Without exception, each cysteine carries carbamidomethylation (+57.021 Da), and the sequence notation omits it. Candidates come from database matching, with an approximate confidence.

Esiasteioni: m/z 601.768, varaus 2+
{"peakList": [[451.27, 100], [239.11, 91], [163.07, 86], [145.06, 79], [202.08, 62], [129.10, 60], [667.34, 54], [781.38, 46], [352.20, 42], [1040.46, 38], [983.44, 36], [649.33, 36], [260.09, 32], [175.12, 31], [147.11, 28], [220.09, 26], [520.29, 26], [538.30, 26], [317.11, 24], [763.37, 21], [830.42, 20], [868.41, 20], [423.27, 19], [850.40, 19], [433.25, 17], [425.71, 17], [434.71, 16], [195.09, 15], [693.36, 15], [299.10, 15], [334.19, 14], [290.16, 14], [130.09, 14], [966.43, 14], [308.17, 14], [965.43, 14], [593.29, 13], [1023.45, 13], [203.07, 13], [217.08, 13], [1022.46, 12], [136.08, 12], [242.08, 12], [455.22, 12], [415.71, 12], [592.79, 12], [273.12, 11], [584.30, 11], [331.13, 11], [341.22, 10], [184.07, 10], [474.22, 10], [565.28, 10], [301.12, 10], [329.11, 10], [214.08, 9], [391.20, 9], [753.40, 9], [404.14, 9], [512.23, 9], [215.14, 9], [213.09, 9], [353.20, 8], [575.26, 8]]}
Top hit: HTIVSENSDGSG - 0.99
Modified residues: none
Formula: C47H75N15O22
Monoisotopic mass: 1201.5211 Da
Share of listed intensity explained: 71%
Cleavages seen: 9 of 11
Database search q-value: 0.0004
Annotation: 145.06: y2-H2O+ | 163.07: y2+ | 202.08: y3-H2O+ | 203.07: internal SD | 215.14: internal TI | 217.08: internal SE | 220.09: y3+ | 239.11: b2+ | 242.08: internal SDG-H2O | 260.09: internal SDG | 317.11: y4-H2O+ | 331.13: internal SEN | 334.19: b3-H2O+ | 352.20: b3+ | 391.20: b7++ | 404.14: y5-H2O+ | 423.27: a4+ | 425.71: b8-H2O++ | 433.25: b4-H2O+ | 434.71: b8++ | 451.27: b4+ | 520.29: b5-H2O+ | 538.30: b5+ | 649.33: b6-H2O+ | 667.34: b6+ | 763.37: b7-H2O+ | 781.38: b7+ | 850.40: b8-H2O+ | 868.41: b8+ | 965.43: b9-H2O+ | 966.43: b9-H2O+ isotope | 983.44: b9+ | 1022.46: b10-H2O+ | 1040.46: b10+

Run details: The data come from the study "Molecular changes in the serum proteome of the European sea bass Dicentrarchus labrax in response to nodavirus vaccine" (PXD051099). Species: Dicentrarchus labrax. Sample conditions: material: blood serum. Proteins were cut into peptides with trypsin. The mass spectrometer used for acquisition was Orbitrap Exploris 480.